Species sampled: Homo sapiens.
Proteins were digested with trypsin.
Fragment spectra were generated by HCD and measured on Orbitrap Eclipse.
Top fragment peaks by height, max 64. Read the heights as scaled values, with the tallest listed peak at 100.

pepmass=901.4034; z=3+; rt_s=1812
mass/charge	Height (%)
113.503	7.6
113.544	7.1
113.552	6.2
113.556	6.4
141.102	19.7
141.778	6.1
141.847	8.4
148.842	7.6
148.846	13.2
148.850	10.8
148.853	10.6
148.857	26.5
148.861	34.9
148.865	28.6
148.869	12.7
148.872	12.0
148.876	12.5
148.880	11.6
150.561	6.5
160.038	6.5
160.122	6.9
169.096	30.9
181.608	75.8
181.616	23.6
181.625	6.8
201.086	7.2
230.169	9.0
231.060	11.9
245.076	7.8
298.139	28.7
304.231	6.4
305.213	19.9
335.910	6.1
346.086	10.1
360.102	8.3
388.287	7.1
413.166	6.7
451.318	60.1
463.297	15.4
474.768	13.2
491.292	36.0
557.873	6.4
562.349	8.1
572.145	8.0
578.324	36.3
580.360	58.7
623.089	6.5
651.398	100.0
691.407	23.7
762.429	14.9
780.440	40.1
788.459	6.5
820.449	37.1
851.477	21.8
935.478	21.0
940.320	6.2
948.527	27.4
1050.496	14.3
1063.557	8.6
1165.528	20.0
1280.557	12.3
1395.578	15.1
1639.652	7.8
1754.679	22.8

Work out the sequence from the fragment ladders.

Taking the precursor at m/z 901.4034 with its charge of 3+, we get a neutral mass of 2701.188 Da.

The y series is read from the C-terminus and starts from water plus a proton (19.018):
y1 451.318: +432.300 = K(+304.21)
y2 580.360: +129.042 = E
y3 651.398: +71.038 = A
y4 780.440: +129.042 = E
y5 851.477: +71.037 = A
y6 948.527: +97.050 = P
y7 1063.557: +115.030 = D
Gap from the last y ion to MH+: 1638.64 = a gap, not read here

Starting from a proton (1.007), the b series reads from the N-terminus:
b1 491.292: +490.285 = W with the terminal +304.21
b2 578.324: +87.032 = S
b3 691.407: +113.083 = L/I
b4 820.449: +129.042 = E
b5 935.478: +115.029 = D
b6 1050.496: +115.018 = D
b7 1165.528: +115.032 = D
b8 1280.557: +115.029 = D
b9 1395.578: +115.021 = D
b11 1639.652: +244.074 = a gap, perhaps D + E, or M(+15.99) + P
b12 1754.679: +115.027 = D

These singly charged ions give only part of the sequence: (+304.21)-WSLEDDDDD{244.074}DPAEAEK(+304.21). L is written for L/I.

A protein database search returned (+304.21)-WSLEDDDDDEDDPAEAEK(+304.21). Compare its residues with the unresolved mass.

- ED: calculated 244.070, observed 244.074
Calculated mass 2701.201 Da; observed 2701.188 Da.

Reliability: confident
Assignments:
- 451.318: y1
- 580.360: y2
- 651.398: y3
- 780.440: y4
- 851.477: y5
- 948.527: y6
- 474.768: y6^2
- 1063.557: y7
- 491.292: b1
- 578.324: b2
- 691.407: b3
- 820.449: b4
- 935.478: b5
- 1050.496: b6
- 1165.528: b7
- 1280.557: b8
- 1395.578: b9
- 1639.652: b11
- 1754.679: b12
- 562.349: y2-H2O
- 762.429: y4-H2O
- 463.297: a1
- 141.102: internal PA-CO
- 169.096: internal PA
- 201.086: internal AE
- 231.060: internal DD
- 245.076: internal ED
- 298.139: internal PAE
- 346.086: internal DDD
- 360.102: internal EDD
- 413.166: internal DPAE
- 305.213: whole tag